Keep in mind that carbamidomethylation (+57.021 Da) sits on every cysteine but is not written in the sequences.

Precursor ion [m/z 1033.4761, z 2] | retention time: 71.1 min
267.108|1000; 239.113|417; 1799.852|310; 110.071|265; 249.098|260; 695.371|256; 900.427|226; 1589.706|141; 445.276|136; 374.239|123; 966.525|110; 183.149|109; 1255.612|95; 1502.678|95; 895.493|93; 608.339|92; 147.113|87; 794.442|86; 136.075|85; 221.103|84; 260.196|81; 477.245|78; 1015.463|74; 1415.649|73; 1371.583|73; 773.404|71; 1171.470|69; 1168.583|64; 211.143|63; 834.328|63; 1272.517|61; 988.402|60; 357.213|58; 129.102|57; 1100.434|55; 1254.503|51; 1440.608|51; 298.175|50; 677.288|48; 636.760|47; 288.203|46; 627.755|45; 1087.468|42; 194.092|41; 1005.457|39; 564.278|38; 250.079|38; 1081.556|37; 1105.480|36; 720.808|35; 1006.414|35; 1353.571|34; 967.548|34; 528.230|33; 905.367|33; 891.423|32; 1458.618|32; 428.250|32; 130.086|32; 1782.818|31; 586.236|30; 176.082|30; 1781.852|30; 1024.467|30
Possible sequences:
* HEPLSSCSSDATVSYANLK [confident, 99%]
Modifications: only the fixed ones
Formula: C86H136N24O33S
Calculated mass: 2064.9422 Da
Precursor mass error: -2.2 ppm
Bonds covered: 16 of 18
Taxon: Mus musculus
Peaks accounted for: H immonium (110.071) | y1-H2O (129.102) | y1-NH3 (130.086) | Y immonium (136.075) | y1 (147.113) | internal PL-CO (183.149) | internal PL (211.143) | a2 (239.113) | b2-H2O (249.098) | y2 (260.196) | b2 (267.108) | internal PLS (298.175) | y3-NH3 (357.213) | y3 (374.239) | y4-NH3 (428.250) | y4 (445.276) | b4 (477.245) | b5 (564.278) | b11²⁺ (586.236) | y5 (608.339) | b12-H2O²⁺ (627.755) | b12²⁺ (636.760) | b13-H2O²⁺ (677.288) | y6 (695.371) | b14-H2O²⁺ (720.808) | y7 (794.442) | y17-H2O²⁺ (891.423) | y8 (895.493) | y17²⁺ (900.427) | y9 (966.525) | prec-H2O²⁺ (1024.467) | y10 (1081.556) | b10 (1100.434) | y11 (1168.583) | b11 (1171.470) | b12-H2O (1254.503) | y12 (1255.612) | b12 (1272.517) | b13-H2O (1353.571) | b13 (1371.583) | y13 (1415.649) | b14-H2O (1440.608) | b14 (1458.618) | y14 (1502.678) | y15 (1589.706) | y17-H2O (1781.852) | y17-NH3 (1782.818) | y17 (1799.852)

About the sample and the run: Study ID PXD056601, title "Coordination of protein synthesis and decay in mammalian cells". This one is from Mus musculus. The digestion used trypsin. MS/MS on Orbitrap Exploris 480, fragmentation by HCD.